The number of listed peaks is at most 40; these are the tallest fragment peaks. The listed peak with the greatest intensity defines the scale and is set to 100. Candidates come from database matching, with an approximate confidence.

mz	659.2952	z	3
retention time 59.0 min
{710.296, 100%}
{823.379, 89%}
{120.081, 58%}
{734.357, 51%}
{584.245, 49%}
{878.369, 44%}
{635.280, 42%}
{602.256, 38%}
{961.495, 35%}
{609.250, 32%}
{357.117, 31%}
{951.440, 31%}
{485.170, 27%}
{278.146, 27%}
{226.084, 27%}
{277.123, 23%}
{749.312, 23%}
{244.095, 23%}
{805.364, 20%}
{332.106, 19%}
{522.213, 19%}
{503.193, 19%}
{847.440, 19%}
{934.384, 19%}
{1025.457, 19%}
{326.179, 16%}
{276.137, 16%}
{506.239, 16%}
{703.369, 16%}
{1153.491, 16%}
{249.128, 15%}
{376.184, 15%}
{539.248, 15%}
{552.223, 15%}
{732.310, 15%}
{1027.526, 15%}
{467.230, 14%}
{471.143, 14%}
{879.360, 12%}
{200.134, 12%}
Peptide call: ENMQVFEFQLTSEDMK (high)
Chemical formula: C85H130N20O30S2
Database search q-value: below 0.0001
Observed mass: 1974.864 Da
Residues whose order the peaks leave open: E1-N2, M3-Q4, E13-D14, M15-K16
Fragment ions: Imm-F 120.081, b2-H2O 226.084, b2 244.095, internal-FQ 276.137, y2 278.146, internal-SED 332.106, b3-H2O 357.117, internal-VFE 376.184, y8-H2O++ 467.230, b4-H2O 485.170, b4 503.193, internal-MQVF 506.239, y4 522.213, b5-H2O 584.245, b5 602.256, y5 609.250, y6 710.296, b6-NH3 732.310, b6 749.312, y7-H2O 805.364, y7 823.379, b7 878.369, b7 M+1 879.360, y8-NH3 934.384, y8 951.440, b8 1025.457, b9 1153.491

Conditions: The proteins were cleaved with trypsin.